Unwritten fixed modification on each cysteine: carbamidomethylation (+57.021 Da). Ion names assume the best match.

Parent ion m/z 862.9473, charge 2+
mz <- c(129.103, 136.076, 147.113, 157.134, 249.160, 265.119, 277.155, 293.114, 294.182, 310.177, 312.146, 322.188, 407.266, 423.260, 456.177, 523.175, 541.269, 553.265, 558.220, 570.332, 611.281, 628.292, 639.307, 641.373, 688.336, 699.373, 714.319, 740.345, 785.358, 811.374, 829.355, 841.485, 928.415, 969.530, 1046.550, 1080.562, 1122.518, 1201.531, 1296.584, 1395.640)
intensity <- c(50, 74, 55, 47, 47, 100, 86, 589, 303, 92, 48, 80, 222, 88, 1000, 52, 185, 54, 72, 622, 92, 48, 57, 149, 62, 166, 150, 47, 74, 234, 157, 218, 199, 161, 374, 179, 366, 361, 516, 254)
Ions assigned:
y1	147.113
y2	310.177
y3	423.260
y4	570.332
y5	641.373
y7	841.485
y8	969.530
b6	628.292
y1-H2O	129.103
y9-NH3	1080.562
imm. Y	136.076
Suggested sequence: AAINEEQQSLAFLYK - 99%
PTMs: none | Chemical formula: C78H121N19O25 | Bond coverage: 8 of 14 | Measured neutral mass: 1723.880 Da | Order not shown by the fragments: A1-E6, S9-L10

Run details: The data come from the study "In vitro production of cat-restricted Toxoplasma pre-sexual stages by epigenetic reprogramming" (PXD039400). Organisms in this study: Homo sapiens and Toxoplasma gondii RH. Sample details: strain: RH AP2XII-1 mAID / AP2XI-2 mAID; material: infected human foreskin fibroblast cells; genotype: AP2XII-1 and AP2XI-2 conditional double knockdown (auxin-inducible degron); treatment: indole-3-acetic acid (AP2 depletion); time: 48 h; medium: DMEM with 10% fetal bovine serum. The protein sample was treated with trypsin for digestion. Mass spectrometer used: Q Exactive HF.